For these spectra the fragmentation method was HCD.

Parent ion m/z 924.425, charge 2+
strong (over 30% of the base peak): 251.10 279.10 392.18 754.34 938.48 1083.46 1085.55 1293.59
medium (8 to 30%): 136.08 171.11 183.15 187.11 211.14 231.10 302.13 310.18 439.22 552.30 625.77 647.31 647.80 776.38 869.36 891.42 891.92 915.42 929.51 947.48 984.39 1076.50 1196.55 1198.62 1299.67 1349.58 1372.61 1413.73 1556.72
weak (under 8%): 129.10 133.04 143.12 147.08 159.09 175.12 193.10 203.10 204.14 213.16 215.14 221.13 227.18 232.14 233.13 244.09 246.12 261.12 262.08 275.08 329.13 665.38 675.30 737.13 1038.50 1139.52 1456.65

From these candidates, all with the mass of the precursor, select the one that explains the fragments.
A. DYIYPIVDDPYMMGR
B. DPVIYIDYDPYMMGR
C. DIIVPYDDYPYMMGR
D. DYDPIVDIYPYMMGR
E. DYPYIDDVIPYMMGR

A, i.e. DYIYPIVDDPYMMGR. Match counts for b and y ions: 12 for A, 4 for B, 3 for C, 4 for D and 5 for E.

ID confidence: very strong, 99%
Identified fragments:
175.12: y1
232.14: y2
754.34: y6
869.36: y7
984.39: y8
1083.46: y9
1196.55: y10
1293.59: y11
647.31: y11++
1456.65: y12
279.10: b2
392.18: b3
776.38: y13-H2O++
1076.50: b9-H2O
251.10: a2
915.42: prec-H2O++
183.15: int. PI-CO
211.14: int. PI
213.16: int. IV
233.13: int. YP-CO
261.12: int. YP
136.08: immonium Y